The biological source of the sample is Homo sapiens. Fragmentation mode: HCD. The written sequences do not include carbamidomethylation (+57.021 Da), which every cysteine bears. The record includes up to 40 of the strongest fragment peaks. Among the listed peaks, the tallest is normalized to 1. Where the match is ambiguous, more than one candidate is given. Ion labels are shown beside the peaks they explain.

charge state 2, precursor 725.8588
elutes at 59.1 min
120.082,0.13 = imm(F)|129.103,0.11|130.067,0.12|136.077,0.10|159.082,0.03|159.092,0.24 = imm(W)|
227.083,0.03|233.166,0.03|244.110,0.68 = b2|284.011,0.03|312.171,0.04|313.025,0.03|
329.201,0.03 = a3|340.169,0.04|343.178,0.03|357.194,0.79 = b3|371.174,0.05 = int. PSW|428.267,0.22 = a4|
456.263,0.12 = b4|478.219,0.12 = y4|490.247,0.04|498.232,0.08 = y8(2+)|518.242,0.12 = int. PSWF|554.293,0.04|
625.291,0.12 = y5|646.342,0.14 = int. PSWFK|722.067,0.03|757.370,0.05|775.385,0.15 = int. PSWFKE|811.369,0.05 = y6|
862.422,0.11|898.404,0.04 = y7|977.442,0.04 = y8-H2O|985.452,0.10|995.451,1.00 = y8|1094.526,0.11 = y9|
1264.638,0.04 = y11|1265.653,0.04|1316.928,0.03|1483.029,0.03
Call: WGLVPSWFKESD - 0.99
Precursor error: +7.0 ppm
Matched intensity: 80%
Bonds covered: 8 of 11
Organism: Homo sapiens
Measured neutral mass: 1449.703 Da